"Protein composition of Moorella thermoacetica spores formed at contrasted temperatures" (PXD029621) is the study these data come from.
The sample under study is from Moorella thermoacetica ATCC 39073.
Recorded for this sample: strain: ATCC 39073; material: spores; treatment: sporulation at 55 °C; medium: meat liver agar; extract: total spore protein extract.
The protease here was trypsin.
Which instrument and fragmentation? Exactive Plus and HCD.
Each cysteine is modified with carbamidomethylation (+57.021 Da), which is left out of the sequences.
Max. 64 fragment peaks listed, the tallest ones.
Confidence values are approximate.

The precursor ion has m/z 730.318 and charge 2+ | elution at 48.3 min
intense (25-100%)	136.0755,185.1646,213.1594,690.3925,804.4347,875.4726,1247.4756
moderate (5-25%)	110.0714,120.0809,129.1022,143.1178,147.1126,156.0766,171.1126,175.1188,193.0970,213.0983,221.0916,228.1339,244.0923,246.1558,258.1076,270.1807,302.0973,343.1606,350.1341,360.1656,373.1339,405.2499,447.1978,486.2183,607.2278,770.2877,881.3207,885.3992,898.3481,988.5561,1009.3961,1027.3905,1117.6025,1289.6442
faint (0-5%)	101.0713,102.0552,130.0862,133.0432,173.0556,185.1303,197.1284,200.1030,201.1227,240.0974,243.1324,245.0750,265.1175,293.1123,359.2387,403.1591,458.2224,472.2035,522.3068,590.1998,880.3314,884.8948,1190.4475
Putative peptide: LVGYEQYCSFGH - 0.99
PTMs: only the fixed ones
Formula: C66H90N16O20S
Theoretical neutral mass: 1458.6238 Da
Intensity explained: 58%
Bond coverage: 10 of 11
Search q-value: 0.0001
Measured neutral mass: 1458.621 Da
Order not shown by the fragments: L1-V2
Fragment matches: 101.0713 (Q immonium) | 102.0552 (E immonium) | 110.0714 (H immonium) | 120.0809 (F immonium) | 133.0432 (C(cam) immonium) | 136.0755 (Y immonium) | 156.0766 (y1) | 185.1646 (a2) | 193.0970 (int. GY-28) | 213.0983 (y2) | 213.1594 (b2) | 221.0916 (int. GY) | 240.0974 (int. EQ-18) | 258.1076 (int. EQ) | 265.1175 (int. YE-28) | 270.1807 (b3) | 293.1123 (int. YE) | 350.1341 (int. GYE) | 360.1656 (y3) | 447.1978 (y4) | 607.2278 (y5) | 770.2877 (y6) | 880.3314 (y7-18) | 881.3207 (y7-17) | 898.3481 (y7) | 1027.3905 (y8) | 1190.4475 (y9) | 1247.4756 (y10)
Another precursor seems to contribute: VAGDELANPAYLAR [z=2] - 171.1126 (b2) | 175.1188 (y1) | 228.1339 (b3) | 246.1558 (y2) | 343.1606 (b4) | 359.2387 (y3) | 472.2035 (b5) | 690.3925 (y6) | 804.4347 (y7) | 875.4726 (y8) | 988.5561 (y9) | 1117.6025 (y10) | 1289.6442 (y12)